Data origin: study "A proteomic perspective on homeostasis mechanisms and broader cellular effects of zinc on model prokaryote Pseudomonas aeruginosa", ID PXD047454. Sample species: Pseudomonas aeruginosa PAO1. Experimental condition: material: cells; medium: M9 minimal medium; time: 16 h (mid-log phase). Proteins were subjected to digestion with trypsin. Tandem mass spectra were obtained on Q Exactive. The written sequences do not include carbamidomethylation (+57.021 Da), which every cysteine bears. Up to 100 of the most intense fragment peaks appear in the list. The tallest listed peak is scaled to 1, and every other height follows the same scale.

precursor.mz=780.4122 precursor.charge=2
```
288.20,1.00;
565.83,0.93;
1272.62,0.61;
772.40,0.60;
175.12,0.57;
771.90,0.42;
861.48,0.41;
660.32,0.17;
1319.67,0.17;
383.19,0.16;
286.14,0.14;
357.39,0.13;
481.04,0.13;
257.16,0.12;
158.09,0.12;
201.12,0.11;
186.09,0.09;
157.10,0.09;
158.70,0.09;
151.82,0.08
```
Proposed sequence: NAEDLRPYLAEIR - 90%
Mods: none
Chemical formula: C68H110N20O22
Monoisotopic mass: 1558.8104 Da
Mass error: -0.3 ppm
Cleavages seen: 5 of 12
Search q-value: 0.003
Protein's organism: Pseudomonas aeruginosa
Residues the ladder does not order: N1-A2, E3-D4, L5-R6, P7-E11
Fragment matches: y1+ at 175.12, y2+ at 288.20, y7+ at 861.48, y9++ at 565.83, b2+ at 186.09, b11+ at 1272.62, a2+ at 158.09, precursor-NH3++ at 771.90, precursor-NH3++ isotope at 772.40